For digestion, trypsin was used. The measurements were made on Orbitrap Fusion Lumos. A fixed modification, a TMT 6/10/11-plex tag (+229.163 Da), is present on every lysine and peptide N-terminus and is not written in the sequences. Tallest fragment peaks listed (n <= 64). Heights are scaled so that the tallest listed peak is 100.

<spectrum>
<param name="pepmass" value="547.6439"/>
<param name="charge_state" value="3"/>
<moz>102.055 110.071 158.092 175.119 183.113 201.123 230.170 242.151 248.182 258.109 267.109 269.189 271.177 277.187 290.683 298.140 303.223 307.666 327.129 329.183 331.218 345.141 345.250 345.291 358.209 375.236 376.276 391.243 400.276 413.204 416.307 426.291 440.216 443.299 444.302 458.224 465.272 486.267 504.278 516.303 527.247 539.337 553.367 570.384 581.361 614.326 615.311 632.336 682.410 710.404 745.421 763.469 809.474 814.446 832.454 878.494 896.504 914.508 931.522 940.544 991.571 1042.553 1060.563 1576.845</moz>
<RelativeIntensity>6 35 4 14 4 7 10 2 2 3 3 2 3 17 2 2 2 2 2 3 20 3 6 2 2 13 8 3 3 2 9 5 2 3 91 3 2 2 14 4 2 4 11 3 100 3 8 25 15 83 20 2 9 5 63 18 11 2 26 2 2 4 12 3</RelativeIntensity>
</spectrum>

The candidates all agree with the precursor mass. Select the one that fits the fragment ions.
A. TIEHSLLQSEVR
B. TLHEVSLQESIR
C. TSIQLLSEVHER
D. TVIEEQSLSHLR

B (TLHEVSLQESIR).

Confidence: 0.99
Labelled peaks: 102.055 -> imm(E), 110.071 -> imm(H), 158.092 -> y1-NH3, 175.119 -> y1, 183.113 -> int SL-H2O, 201.123 -> int SL, 230.170 -> tag ion, 242.151 -> int LQ, 258.109 -> int QE, 267.109 -> int HE, 271.177 -> y2-NH3, 303.223 -> a1, 307.666 -> y5-H2O++, 327.129 -> int QES-H2O, 329.183 -> int SLQ, 331.218 -> b1, 345.141 -> int QES, 358.209 -> y3-NH3, 375.236 -> y3, 416.307 -> a2, 426.291 -> b2-H2O, 444.302 -> b2, 458.224 -> int SLQE, 486.267 -> y4-H2O, 504.278 -> y4, 553.367 -> a3, 581.361 -> b3, 614.326 -> y5-H2O, 615.311 -> y5-NH3, 632.336 -> y5, 682.410 -> a4, 710.404 -> b4, 745.421 -> y6, 809.474 -> b5, 814.446 -> y7-H2O, 832.454 -> y7, 878.494 -> b6-H2O, 896.504 -> b6, 931.522 -> y8, 991.571 -> b7-H2O, 1042.553 -> y9-H2O, 1060.563 -> y9